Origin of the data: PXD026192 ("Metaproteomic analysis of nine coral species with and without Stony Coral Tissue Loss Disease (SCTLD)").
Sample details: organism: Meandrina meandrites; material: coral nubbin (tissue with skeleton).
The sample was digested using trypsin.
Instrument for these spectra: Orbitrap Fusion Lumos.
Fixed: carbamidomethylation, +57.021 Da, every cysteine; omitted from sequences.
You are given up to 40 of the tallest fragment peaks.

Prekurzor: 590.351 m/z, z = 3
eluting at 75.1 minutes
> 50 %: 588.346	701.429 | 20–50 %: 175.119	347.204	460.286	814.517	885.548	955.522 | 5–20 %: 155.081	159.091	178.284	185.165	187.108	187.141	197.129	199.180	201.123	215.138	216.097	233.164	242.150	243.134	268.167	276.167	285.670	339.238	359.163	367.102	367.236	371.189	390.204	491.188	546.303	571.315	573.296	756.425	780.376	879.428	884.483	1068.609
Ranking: {"GPLVFLEQALIQLATR": 0.99}
Modifications: none
Bonds covered: 12 of 15
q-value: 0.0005
Measured neutral mass: 1768.031 Da
Residues the ladder does not order: G1-P2, F5-E7
Assignments:
y(5): 588.346
y(6): 701.429
y(4): 460.286
y(3): 347.204
y(1): 175.119
y(7): 814.517
b(9): 955.522
y(8): 885.548
y(5)-NH3: 571.315
a(4): 339.238
int. LE-CO: 215.138
b(2): 155.081
b(3): 268.167
int. IQ: 242.150
b(10): 1068.609
b(7): 756.425
y(2): 276.167
b(4): 367.236
b(8): 884.483
y(5)-H2O 2+: 285.670
int. LE: 243.134
int. LEQ: 371.189
int. FLE: 390.204